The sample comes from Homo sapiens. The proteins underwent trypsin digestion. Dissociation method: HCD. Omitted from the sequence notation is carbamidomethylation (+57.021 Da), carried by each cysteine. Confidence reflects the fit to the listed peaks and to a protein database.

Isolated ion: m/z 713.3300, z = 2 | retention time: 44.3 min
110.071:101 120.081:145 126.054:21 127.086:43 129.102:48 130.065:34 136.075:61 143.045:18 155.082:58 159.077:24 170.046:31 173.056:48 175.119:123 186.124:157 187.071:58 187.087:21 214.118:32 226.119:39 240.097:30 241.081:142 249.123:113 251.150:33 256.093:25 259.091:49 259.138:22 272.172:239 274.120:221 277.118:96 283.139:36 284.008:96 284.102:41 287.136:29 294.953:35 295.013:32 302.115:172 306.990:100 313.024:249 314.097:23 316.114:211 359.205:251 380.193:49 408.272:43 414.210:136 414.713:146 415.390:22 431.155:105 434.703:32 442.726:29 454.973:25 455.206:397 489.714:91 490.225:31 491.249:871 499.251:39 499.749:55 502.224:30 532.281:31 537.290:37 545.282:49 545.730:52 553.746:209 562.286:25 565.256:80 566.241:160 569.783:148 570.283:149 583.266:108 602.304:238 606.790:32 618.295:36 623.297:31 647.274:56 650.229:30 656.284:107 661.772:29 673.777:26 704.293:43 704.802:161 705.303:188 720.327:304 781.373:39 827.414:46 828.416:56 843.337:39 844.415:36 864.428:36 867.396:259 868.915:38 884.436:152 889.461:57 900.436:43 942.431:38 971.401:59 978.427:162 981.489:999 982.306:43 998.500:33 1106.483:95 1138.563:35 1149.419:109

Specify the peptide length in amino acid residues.
13 residues long.

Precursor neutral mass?
1424.645 Da, obtained as 2 × (m/z − 1.00728).

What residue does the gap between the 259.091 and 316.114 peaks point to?
The step is 57.023; glycine (G) has residue mass 57.021 and matches it.

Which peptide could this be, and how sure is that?
[Acetyl]-TDGEPGPQGWSPR
Confidence: 90%

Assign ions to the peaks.
175.119 → y_1
272.172 → y_2
359.205 → y_3
545.282 → y_4
602.304 → y_5
827.414 → y_7
414.210 → y_7 2+
884.436 → y_8
442.726 → y_8 2+
981.489 → y_9
491.249 → y_9 2+
259.091 → b_2
316.114 → b_3
241.081 → b_2-H2O
283.139 → internal GPQ
380.193 → internal PGPQ
623.297 → internal PGPQGW